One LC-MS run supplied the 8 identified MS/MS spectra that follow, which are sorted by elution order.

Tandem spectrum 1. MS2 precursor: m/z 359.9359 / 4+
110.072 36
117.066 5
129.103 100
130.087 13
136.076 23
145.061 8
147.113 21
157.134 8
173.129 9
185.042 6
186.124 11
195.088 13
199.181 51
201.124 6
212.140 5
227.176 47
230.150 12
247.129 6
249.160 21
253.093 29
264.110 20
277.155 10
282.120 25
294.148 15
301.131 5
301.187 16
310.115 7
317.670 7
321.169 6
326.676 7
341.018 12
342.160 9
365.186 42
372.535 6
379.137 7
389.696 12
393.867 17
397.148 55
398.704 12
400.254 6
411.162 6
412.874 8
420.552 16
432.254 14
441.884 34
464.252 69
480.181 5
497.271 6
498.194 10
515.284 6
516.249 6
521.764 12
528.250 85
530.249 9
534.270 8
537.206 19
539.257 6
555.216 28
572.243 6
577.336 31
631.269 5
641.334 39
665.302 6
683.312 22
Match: ISGHDTGKLYAM[Oxidation]K
Posterior probability: 0.99
Marked peaks: 110.072 -> Imm-H; 129.103 -> y1-H2O; 130.087 -> y1-NH3; 136.076 -> Imm-Y; 147.113 -> y1; 173.129 -> a2; 201.124 -> b2; 230.150 -> a3; 264.110 -> internal SGH-H2O; 282.120 -> internal SGH; 294.148 -> y2; 301.187 -> y3-CH4SO; 310.115 -> internal GHD; 321.169 -> y5++; 365.186 -> y3; 389.696 -> b8-H2O++; 393.867 -> y10+++; 397.148 -> internal SGHD; 398.704 -> b8++; 400.254 -> internal TGKL; 411.162 -> internal GHDT; 412.874 -> y11+++; 432.254 -> y8-CH4SO++; 441.884 -> y12+++; 464.252 -> y8++; 521.764 -> y9++; 528.250 -> y4; 577.336 -> y5-CH4SO; 641.334 -> y5

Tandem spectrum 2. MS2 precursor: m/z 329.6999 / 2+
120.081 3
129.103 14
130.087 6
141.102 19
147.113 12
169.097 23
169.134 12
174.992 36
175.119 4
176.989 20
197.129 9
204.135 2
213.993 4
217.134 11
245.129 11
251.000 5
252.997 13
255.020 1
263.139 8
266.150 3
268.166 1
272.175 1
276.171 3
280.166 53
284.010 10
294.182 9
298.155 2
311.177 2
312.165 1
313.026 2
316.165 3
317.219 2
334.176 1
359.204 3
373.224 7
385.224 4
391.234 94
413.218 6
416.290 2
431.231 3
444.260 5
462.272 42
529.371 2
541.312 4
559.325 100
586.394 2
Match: VPAPFK
Posterior probability: 0.99
Marked peaks: 120.081 -> Imm-F; 129.103 -> y1-H2O; 130.087 -> y1-NH3; 141.102 -> internal PA-CO; 147.113 -> y1; 169.097 -> internal PA; 169.134 -> a2; 197.129 -> b2; 217.134 -> internal PF-CO; 245.129 -> internal PF; 266.150 -> internal PAP; 268.166 -> b3; 276.171 -> y2-H2O; 280.166 -> y5++; 294.182 -> y2; 316.165 -> internal APF; 373.224 -> y3-H2O; 391.234 -> y3; 413.218 -> internal PAPF; 444.260 -> y4-H2O; 462.272 -> y4; 559.325 -> y5

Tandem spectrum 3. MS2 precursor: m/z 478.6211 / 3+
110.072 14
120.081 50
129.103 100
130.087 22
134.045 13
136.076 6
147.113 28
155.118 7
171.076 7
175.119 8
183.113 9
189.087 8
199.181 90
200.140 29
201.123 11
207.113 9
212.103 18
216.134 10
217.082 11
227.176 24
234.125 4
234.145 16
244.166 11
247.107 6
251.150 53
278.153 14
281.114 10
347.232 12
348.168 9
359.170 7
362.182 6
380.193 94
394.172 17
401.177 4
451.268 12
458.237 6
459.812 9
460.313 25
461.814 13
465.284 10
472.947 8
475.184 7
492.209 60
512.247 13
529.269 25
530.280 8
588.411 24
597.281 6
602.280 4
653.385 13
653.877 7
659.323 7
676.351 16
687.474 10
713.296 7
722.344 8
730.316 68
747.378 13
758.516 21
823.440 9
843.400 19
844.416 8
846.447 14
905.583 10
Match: KSNQAFAVKIISK
Posterior probability: 0.99
Marked peaks: 120.081 -> Imm-F; 129.103 -> y1-H2O; 130.087 -> y1-NH3; 147.113 -> y1; 216.134 -> b2; 234.145 -> y2; 347.232 -> y3; 401.177 -> internal SNQA; 458.237 -> b4; 460.313 -> y4; 472.947 -> p-NH3+++; 512.247 -> b5-NH3; 529.269 -> b5; 588.411 -> y5; 653.385 -> y12++; 659.323 -> b6-NH3; 687.474 -> y6; 747.378 -> b7; 758.516 -> y7; 846.447 -> b8; 905.583 -> y8

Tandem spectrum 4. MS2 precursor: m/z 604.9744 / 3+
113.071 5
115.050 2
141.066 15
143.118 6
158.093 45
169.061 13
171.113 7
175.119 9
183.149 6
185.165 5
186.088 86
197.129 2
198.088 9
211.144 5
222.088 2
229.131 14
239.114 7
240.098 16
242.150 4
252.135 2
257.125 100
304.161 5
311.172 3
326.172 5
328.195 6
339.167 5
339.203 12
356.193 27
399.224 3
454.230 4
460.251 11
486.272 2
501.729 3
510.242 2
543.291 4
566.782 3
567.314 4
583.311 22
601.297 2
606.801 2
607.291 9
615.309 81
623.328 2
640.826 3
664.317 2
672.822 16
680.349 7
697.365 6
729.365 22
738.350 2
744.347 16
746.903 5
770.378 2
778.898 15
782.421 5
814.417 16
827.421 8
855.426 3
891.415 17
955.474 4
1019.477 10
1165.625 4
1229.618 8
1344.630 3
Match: NAAVIDPLQFHM[Oxidation]GVER
Posterior probability: 0.99
Marked peaks: 143.118 -> internal AV-CO; 158.093 -> a2; 169.061 -> b2-NH3; 171.113 -> internal AV; 175.119 -> y1; 183.149 -> internal PL-CO; 186.088 -> b2; 211.144 -> internal PL; 229.131 -> a3; 239.114 -> b3-H2O; 240.098 -> b3-NH3; 242.150 -> internal LQ; 257.125 -> b3; 304.161 -> y2; 326.172 -> internal IDP; 328.195 -> a4; 339.167 -> b4-NH3; 339.203 -> internal PLQ; 356.193 -> b4; 399.224 -> internal AVID; 454.230 -> internal DPLQ; 460.251 -> y4; 486.272 -> internal PLQF; 501.729 -> y8-NH3++; 510.242 -> y8++; 543.291 -> y5-CH4SO; 566.782 -> y9++; 583.311 -> y10-CH4SO++; 606.801 -> y10-NH3++; 607.291 -> y5; 615.309 -> y10++; 623.328 -> internal PLQFH; 640.826 -> y11-CH4SO++; 672.822 -> y11++; 680.349 -> y6-CH4SO; 697.365 -> y12-CH4SO++; 729.365 -> y12++; 744.347 -> y6; 746.903 -> y13-CH4SO++; 778.898 -> y13++; 782.421 -> y14-CH4SO++; 814.417 -> y14++; 827.421 -> y7-CH4SO; 891.415 -> y7; 955.474 -> y8-CH4SO; 1019.477 -> y8; 1229.618 -> y10; 1344.630 -> y11

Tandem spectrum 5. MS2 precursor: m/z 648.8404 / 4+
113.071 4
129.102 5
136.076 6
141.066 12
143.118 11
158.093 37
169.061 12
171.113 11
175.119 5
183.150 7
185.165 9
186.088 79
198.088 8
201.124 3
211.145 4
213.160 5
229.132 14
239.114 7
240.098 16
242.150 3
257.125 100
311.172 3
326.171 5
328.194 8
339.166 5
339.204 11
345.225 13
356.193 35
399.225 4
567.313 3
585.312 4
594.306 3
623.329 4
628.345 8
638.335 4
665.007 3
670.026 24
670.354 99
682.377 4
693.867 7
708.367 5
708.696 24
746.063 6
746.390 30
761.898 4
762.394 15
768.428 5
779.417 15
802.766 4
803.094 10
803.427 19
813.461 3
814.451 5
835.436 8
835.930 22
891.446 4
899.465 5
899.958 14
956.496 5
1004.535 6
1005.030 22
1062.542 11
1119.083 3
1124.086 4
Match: NAAVIDPLQFHMGVERPGVTN[Deamidated]VAR
Posterior probability: 0.99
Marked peaks: 143.118 -> internal AV-CO; 158.093 -> a2; 169.061 -> b2-NH3; 171.113 -> internal AV; 175.119 -> y1; 183.150 -> internal PL-CO; 185.165 -> internal VI-CO; 186.088 -> b2; 201.124 -> internal VT; 211.145 -> internal PL; 213.160 -> internal VI; 229.132 -> a3; 239.114 -> b3-H2O; 240.098 -> b3-NH3; 242.150 -> internal LQ; 257.125 -> b3; 326.171 -> internal IDP; 339.166 -> b4-NH3; 339.204 -> internal PLQ; 345.225 -> y3; 356.193 -> b4; 399.225 -> internal AVID; 623.329 -> internal PLQFH; 628.345 -> y12++; 670.354 -> y18+++; 693.867 -> y13++; 708.696 -> y19+++; 746.390 -> y20+++; 762.394 -> y14++; 779.417 -> y21+++; 803.094 -> y22+++; 803.427 -> y22+++ M+1; 814.451 -> y8; 835.930 -> y15++; 891.446 -> y16-NH3++; 899.958 -> y16++; 956.496 -> y17++; 1005.030 -> y18++; 1062.542 -> y19++; 1119.083 -> y20++

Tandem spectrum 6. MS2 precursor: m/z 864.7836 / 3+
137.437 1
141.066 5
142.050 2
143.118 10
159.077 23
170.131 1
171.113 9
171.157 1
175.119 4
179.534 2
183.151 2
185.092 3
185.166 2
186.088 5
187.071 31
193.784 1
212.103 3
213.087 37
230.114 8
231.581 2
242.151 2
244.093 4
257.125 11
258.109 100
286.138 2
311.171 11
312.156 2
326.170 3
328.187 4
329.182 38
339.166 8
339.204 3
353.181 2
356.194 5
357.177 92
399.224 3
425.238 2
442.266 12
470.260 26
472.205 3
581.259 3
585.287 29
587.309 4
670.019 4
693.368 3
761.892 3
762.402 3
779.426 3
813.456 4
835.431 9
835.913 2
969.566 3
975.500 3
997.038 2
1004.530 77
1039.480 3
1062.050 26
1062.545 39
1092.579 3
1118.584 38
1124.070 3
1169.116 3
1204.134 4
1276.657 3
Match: N[Deamidated]AAVIDPLQFHMGVERPGVTNVAR
Posterior probability: 0.90
Marked peaks: 143.118 -> internal AV-CO; 159.077 -> a2; 171.113 -> internal AV; 175.119 -> y1; 185.092 -> internal DP-CO; 187.071 -> b2; 213.087 -> internal DP; 230.114 -> a3; 242.151 -> internal LQ; 258.109 -> b3; 286.138 -> internal GVE; 326.170 -> internal IDP; 328.187 -> internal VID; 329.182 -> a4; 339.166 -> b4-H2O; 339.204 -> internal PLQ; 357.177 -> b4; 399.224 -> internal AVID; 425.238 -> internal VIDP; 442.266 -> a5; 470.260 -> b5; 585.287 -> b6; 693.368 -> y13++; 761.892 -> y14++; 813.456 -> y8; 835.431 -> y15++; 969.566 -> y9; 1004.530 -> y18++; 1062.050 -> y19++; 1062.545 -> y19++ M+1; 1118.584 -> y20++

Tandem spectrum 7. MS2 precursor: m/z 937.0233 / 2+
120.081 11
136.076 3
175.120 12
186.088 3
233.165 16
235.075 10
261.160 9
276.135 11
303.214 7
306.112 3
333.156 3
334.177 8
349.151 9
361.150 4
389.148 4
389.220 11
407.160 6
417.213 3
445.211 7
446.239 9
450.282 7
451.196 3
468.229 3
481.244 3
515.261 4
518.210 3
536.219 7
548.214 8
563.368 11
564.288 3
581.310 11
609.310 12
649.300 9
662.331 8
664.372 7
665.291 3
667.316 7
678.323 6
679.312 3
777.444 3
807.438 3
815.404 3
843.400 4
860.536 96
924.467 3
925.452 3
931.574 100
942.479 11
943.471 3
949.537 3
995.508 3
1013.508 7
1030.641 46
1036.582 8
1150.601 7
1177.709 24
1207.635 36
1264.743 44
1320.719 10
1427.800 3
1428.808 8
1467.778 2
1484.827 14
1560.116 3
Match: LFQGYSFVAPSILFKR
Posterior probability: 0.99
Marked peaks: 120.081 -> Imm-F; 136.076 -> Imm-Y; 175.120 -> y1; 186.088 -> internal QG; 233.165 -> a2; 261.160 -> b2; 276.135 -> internal FQ; 303.214 -> y2; 333.156 -> internal FQG; 334.177 -> internal SFV; 349.151 -> internal QGY; 389.220 -> b3; 446.239 -> b4; 450.282 -> y3; 563.368 -> y4; 581.310 -> a5; 609.310 -> b5; 678.323 -> b6-H2O; 679.312 -> b6-NH3; 815.404 -> a7; 843.400 -> b7; 860.536 -> y7; 924.467 -> b8-H2O; 925.452 -> b8-NH3; 931.574 -> y8; 942.479 -> b8; 995.508 -> b9-H2O; 1013.508 -> b9; 1030.641 -> y9; 1177.709 -> y10; 1264.743 -> y11; 1427.800 -> y12; 1484.827 -> y13

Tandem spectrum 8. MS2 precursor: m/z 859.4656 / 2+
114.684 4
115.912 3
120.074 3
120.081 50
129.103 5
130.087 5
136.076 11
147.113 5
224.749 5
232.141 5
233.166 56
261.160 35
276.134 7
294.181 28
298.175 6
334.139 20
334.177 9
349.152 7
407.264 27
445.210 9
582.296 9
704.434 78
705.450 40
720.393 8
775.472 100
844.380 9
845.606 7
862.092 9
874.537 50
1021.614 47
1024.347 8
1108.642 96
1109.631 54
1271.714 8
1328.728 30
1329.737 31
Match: LFQ[Deamidated]GYSFVAPSILFK
Posterior probability: 0.98
Marked peaks: 120.081 -> Imm-F; 129.103 -> y1-H2O; 130.087 -> y1-NH3; 136.076 -> Imm-Y; 147.113 -> y1; 233.166 -> a2; 261.160 -> b2; 294.181 -> y2; 298.175 -> internal PSI; 334.139 -> internal FQ[Deamidated]G; 334.177 -> internal SFV; 407.264 -> y3; 704.434 -> y6; 775.472 -> y7; 844.380 -> b7; 874.537 -> y8; 1021.614 -> y9; 1108.642 -> y10; 1271.714 -> y11; 1328.728 -> y12; 1329.737 -> y12 M+1

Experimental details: The sample is from Homo sapiens. Protease for the digest: trypsin. Ion dissociation was performed by HCD.